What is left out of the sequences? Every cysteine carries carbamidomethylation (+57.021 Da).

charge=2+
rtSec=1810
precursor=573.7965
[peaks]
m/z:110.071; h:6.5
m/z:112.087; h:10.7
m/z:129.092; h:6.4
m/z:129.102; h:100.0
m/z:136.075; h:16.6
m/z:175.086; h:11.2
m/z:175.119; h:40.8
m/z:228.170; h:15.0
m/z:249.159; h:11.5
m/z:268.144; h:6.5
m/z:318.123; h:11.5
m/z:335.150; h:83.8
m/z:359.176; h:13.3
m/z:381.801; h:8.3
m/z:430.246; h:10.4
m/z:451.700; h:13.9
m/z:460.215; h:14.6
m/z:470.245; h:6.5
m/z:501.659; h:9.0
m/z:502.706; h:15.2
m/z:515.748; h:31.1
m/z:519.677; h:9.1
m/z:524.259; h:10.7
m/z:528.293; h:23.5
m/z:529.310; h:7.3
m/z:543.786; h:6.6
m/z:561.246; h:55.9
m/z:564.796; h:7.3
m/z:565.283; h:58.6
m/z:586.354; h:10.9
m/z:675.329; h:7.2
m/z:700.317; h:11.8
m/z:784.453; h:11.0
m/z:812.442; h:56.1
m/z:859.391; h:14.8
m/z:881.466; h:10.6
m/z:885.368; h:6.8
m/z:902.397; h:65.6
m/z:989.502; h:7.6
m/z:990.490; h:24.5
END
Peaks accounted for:
- y1 +R, 175.119
- y2 +C, 335.150
- y4 +PE, 561.246
- y5^2 +R, 359.176
- y6^2 +W(+15.99), 460.215
- y7^2 +K, 524.259
- b2 +VK, 228.170
- b3 +W(+15.99), 430.246
- b6 +RPE, 812.442
- y2-17, 318.123
- y5-17, 700.317
- y6-17, 902.397
- y6-17^2, 451.700
- y7-17^2, 515.748
- precursor-18^2, 564.796
- precursor-17^2, 565.283
- Imm-R-17, 112.087
Interpretation: VKW(+15.99)RPECR, fairly confident
Modifications: oxidation on W3; Elemental formula: C49H79N17O13S; Precursor error: +1.8 ppm; Bonds covered: 6 of 7; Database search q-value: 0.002; Protein: GATOR2 complex protein WDR24 (WDR24, Q96S15); Location: 257-264; Organism: Homo sapiens; Neutral mass: 1145.578 Da; Residues whose order the peaks leave open: P5-E6

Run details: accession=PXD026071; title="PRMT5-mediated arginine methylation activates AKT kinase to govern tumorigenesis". The sample comes from Homo sapiens. Experimental condition: strain: HEK293T; material: cells; genotype: HA-AKT1 overexpression; time: 48 h post transfection; extract: HA immunoprecipitation, AKT1 gel band. The protease here was trypsin. The instrument was Orbitrap Fusion Lumos, and the fragmentation method was HCD.